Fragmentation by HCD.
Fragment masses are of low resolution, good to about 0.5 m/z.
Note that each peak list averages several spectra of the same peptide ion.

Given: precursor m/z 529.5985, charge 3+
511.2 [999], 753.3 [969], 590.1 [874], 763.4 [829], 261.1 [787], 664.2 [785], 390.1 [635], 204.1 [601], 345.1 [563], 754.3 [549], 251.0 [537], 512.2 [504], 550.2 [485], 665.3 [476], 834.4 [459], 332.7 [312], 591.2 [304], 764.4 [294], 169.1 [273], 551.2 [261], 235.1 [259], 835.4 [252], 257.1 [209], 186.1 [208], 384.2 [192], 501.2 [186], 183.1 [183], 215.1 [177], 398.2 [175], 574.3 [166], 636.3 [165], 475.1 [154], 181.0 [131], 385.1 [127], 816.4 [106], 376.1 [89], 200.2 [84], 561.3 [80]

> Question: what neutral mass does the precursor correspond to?
(m/z − 1.00728) × 3 = 1585.774 Da.

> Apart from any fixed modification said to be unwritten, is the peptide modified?
No, none.

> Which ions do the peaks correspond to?
y2+ +GK 204.1 | y4+ +AD 390.1 | y6+ +AE 590.1 | y7+ +Y 753.3 | b5+ 550.2 | b6+ +N 664.2 | b6++ 332.7 | b7+ +V 763.4 | b8+ +A 834.4 | y2-H2O+ 186.1 | y5-H2O+ 501.2 | b8-H2O+ 816.4 | y6+ M+1 591.2 | y7+ M+1 754.3 | b7+ M+1 764.4 | b8+ M+1 835.4

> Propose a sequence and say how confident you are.
ALEHVNVAYAEADGK - firm

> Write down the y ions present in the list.
y2, y4, y6 and y7.

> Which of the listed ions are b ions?
b5, b6, b7 and b8.

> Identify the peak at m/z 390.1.
The identity of the m/z 390.1 peak is y4+: the last 4 residues (ADGK), charge 1+.